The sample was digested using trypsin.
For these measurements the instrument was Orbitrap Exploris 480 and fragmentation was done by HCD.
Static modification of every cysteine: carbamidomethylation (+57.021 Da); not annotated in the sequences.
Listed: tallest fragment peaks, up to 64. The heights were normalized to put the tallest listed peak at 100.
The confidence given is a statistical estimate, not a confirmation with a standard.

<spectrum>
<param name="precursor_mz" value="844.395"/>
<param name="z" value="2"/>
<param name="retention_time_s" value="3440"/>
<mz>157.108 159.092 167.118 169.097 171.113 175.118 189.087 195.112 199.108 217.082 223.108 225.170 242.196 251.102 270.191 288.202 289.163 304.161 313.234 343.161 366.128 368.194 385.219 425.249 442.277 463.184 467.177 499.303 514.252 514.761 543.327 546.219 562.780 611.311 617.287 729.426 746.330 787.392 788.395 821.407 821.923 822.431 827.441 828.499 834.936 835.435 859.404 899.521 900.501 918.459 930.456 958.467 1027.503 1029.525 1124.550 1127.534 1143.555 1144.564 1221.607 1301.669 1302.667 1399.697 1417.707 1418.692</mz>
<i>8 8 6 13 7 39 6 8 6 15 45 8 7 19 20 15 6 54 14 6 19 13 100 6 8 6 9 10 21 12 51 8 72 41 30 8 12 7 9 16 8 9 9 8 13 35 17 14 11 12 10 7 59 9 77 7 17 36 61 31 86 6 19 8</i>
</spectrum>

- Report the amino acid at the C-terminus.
  R = arginine.

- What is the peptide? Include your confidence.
  - SYDTPPPALEPTDER, confident, 99%

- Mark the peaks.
  157.108 -> y1-18 | 167.118 -> internal PP-28 | 169.097 -> internal PA | 171.113 -> internal TP-28 | 175.118 -> y1 | 189.087 -> internal DT-28 | 195.112 -> internal PP | 199.108 -> internal TP | 217.082 -> internal DT | 223.108 -> a2 | 251.102 -> b2 | 304.161 -> y2 | 366.128 -> b3 | 467.177 -> b4 | 514.252 -> y9(2+) | 546.219 -> b5-18 | 562.780 -> y10(2+) | 611.311 -> y11(2+) | 617.287 -> y5 | 746.330 -> y6 | 930.456 -> y8 | 1027.503 -> y9 | 1124.550 -> y10 | 1221.607 -> y11

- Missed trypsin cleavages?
  Zero missed sites.

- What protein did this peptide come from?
  2,3-bisphosphoglycerate-dependent phosphoglycerate mutase (gpmA, Q1LRT9), residues 116 to 130.

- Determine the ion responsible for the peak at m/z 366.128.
  The peak at m/z 366.128 comes from b3, that is, the first 3 residues (SYD), charge 1+.